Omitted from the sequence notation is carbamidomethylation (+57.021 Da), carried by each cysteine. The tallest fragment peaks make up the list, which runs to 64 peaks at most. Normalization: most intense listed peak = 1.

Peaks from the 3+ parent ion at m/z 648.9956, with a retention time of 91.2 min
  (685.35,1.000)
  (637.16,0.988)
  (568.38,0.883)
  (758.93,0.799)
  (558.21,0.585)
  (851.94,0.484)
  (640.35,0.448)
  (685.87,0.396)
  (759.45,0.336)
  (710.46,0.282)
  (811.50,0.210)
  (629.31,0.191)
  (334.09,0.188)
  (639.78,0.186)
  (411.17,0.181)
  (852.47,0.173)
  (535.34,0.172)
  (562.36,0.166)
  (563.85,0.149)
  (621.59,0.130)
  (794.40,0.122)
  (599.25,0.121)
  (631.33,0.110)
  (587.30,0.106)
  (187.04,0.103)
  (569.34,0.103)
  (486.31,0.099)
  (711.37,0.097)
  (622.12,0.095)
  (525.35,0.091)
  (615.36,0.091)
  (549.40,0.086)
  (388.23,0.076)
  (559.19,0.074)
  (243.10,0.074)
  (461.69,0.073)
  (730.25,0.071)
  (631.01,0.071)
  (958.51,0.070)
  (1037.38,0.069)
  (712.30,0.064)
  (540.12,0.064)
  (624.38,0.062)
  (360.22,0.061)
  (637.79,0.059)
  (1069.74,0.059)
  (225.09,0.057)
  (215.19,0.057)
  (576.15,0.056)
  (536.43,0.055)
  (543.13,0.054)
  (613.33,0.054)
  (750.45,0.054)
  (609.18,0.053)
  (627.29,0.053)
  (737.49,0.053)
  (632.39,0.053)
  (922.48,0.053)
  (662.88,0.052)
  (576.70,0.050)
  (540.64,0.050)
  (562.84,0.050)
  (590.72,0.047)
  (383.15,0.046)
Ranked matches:
  ELGEM(+15.99)ATQFGAGLVHLGAK (0.99)
Mods: oxidation on M5
Chemical formula: C85H137N23O27S
Theoretical neutral mass: 1943.9775 Da
Precursor mass error: -6.4 ppm
Matched intensity: 49%
Cleavages seen: 12 of 18
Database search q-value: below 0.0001
Source protein: AMP-dependent synthetase/ligase domain-containing protein (AB1Y20_017771, A0AB34JMP8)
Position in protein: 179-197
Species: Prymnesium parvum
Neutral mass: 1943.965 Da
Fragment assignments: 388.23: y4+, 525.35: y5+, 624.38: y6+, 737.49: y7+, 794.40: y8+, 922.48: y10+, 461.69: y10++, 1069.74: y11+, 535.34: y11++, 599.25: y12++, 685.35: y14++, 758.93: y15++, 549.40: y16+++, 851.94: y17++, 568.38: y17+++, 243.10: b2+, 576.15: b5+, 225.09: b2-H2O+, 411.17: b4-H2O+, 558.21: b5-H2O+, 629.31: b6-H2O+, 730.25: b7-H2O+, 559.19: b5-H2O+ isotope

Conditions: This sample is of Prymnesium parvum origin. The sample: strain: 12B1; material: lyophilized cell pellet; extract: tryptic peptides (urea/SDS lysate). Proteins were digested with trypsin. Instrument = Orbitrap Fusion; fragmentation = CID. Fragments were measured at unit resolution, so match them within 0.5 m/z.